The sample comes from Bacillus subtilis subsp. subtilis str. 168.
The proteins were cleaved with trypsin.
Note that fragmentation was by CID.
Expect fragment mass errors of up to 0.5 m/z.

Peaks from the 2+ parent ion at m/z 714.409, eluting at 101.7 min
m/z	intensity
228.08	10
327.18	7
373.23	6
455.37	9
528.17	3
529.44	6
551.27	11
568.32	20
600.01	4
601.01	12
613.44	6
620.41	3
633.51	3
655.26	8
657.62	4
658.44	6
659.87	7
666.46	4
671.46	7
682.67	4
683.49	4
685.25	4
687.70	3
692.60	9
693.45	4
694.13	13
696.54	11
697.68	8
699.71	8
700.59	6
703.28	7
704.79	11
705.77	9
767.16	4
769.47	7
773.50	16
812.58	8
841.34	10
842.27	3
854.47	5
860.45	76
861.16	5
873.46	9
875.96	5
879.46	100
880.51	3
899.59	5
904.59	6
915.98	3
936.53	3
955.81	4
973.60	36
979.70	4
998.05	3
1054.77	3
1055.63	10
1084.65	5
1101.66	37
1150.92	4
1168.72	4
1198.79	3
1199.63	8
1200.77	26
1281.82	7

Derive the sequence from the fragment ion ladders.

The precursor is at m/z 714.409, its charge is 2+, and its neutral mass is 1426.803 Da.

y ions: C-terminus first, starting mass water plus a proton (19.018):
y 373.23: +354.21 = an open gap
y 529.44: +156.21 = possibly R, or G + V (order not shown)
y 658.44: +129.00 = E
y 773.50: +115.06 = D
y 860.45: +86.95 = S
y 973.60: +113.15 = L/I
y 1101.66: +128.06 = K/Q
y 1200.77: +99.11 = V
From the last y ion to the whole peptide (MH+): 227.04 = possibly A + R, or K/Q + V, or L/I + N (order not shown)

b ladder from the N-terminus, baseline proton = 1.007:
b2 228.08: +227.07 = possibly A + R, or K/Q + V, or L/I + N (order not shown)
b3 327.18: +99.10 = V
b4 455.37: +128.19 = K/Q
b5 568.32: +112.95 = L/I
b6 655.26: +86.94 = S
b8 899.59: +244.33 = possibly D + E, or F + P, or L/I + M, or M(+15.99) + P (order not shown)
b 1055.63: +156.04 = possibly R, or G + V (order not shown)
b 1168.72: +113.09 = L/I
b 1281.82: +113.10 = L/I
The last b ion falls 127.98 short of MH+ minus water, which corresponds to K/Q

Reading, N- to C-terminus: [227.07 Da]V(K/Q)LSDE[156.04 Da]LL(K/Q) (unresolved stretches are given as masses). L = Leu or Ile.

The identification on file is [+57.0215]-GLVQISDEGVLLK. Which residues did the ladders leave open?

227.07 Da is [+57.0215]-GL, whose residues add up to 227.127.
156.04 Da is GV, whose residues add up to 156.090.
Peptide mass: 1426.803 Da (calculated).

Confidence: high
Matched peaks:
* 860.45 = y8
* 1101.66 = y10
* 973.60 = y9
* 1200.77 = y11
* 568.32 = b5
* 773.50 = y7
* 601.01 = y11++
* 551.27 = b5-NH3 or y10++
* 1055.63 = b10
* 228.08 = b2
* 455.37 = b4
* 655.26 = b6
* 1281.82 = b12
* 327.18 = b3
* 658.44 = y6
* 373.23 = y3
* 529.44 = y5
* 899.59 = b8
* 1084.65 = y10-NH3
* 1168.72 = b11
* 657.62 = y12++